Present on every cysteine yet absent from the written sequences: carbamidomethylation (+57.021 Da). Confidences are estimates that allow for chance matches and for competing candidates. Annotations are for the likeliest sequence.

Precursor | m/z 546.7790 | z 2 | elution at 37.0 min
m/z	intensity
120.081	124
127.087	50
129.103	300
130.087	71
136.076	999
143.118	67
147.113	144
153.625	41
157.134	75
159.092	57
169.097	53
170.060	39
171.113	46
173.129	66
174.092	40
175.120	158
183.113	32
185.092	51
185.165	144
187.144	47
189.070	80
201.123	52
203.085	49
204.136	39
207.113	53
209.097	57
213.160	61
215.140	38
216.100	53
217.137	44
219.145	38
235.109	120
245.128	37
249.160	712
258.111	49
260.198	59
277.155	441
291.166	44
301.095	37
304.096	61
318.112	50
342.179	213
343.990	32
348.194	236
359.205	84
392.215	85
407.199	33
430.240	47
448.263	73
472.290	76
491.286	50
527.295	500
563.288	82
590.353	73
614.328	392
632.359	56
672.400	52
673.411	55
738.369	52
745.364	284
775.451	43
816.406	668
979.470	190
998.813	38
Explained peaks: 136.076 = Y immonium, 249.160 = a2, 816.406 = y8, 527.295 = y5, 277.155 = b2, 614.328 = y6, 745.364 = y7, 348.194 = b3, 342.179 = y3-NH3, 979.470 = y9, 175.120 = y1, 235.109 = internal YA, 359.205 = y3, 207.113 = internal YA-CO, 169.097 = internal PA, 185.092 = internal SP, 203.085 = internal AM, 430.240 = y4, 245.128 = y2-NH3
Potential peptides:
  IYAMSPAPSR | 99%
Modifications: none
Theoretical neutral mass: 1091.5434 Da
Error: +0.1 ppm
Residues the ladder does not order: P8-S9
Probably mixed in: MGEAIVVTSGK [z=2] - 147.113 = y1, 189.070 = b2, 204.136 = y2, 291.166 = y3, 318.112 = b3, 392.215 = y4, 491.286 = y5, 590.353 = y6

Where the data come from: Sample conditions: organism: Clostridium kluyveri-dominated enrichment culture; material: cell pellet; medium: mineral medium. Protein cleavage by trypsin. Measured on Q Exactive (HCD).